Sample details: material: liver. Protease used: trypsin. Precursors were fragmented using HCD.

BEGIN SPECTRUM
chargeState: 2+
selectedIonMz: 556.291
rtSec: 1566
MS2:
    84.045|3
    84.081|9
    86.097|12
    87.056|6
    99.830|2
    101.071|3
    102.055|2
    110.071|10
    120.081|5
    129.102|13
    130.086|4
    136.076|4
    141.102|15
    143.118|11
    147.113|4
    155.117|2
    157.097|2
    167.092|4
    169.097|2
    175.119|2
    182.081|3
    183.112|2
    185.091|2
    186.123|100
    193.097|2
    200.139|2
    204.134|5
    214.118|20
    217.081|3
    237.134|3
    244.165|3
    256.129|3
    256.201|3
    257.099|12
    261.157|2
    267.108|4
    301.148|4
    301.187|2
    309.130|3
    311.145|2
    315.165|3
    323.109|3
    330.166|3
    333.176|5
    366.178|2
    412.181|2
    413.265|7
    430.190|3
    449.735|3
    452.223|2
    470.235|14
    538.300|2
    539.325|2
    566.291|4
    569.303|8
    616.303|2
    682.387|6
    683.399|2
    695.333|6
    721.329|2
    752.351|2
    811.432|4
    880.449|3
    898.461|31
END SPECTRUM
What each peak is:
147.113,y1
204.134,y2
333.176,y3
470.235,y4
569.303,y5
682.387,y6
811.432,y7
898.461,y8
449.735,y8++
214.118,b2
301.148,b3
430.190,b4
129.102,y1-H2O
130.086,y1-NH3
315.165,y3-H2O
452.223,y4-H2O
880.449,y8-H2O
412.181,b4-H2O
87.056,a1
186.123,a2
217.081,internal-SE
237.134,internal-VH
267.108,internal-HE
330.166,internal-SEI
366.178,internal-VHE
84.045,imm. E-H2O
84.081,imm. K-NH3
86.097,imm. L/I
102.055,imm. E
110.071,imm. H
Peptide: (+57.02)-GVSEIVHEGK (prob. 0.70)
Precursor neutral mass: 1110.567 Da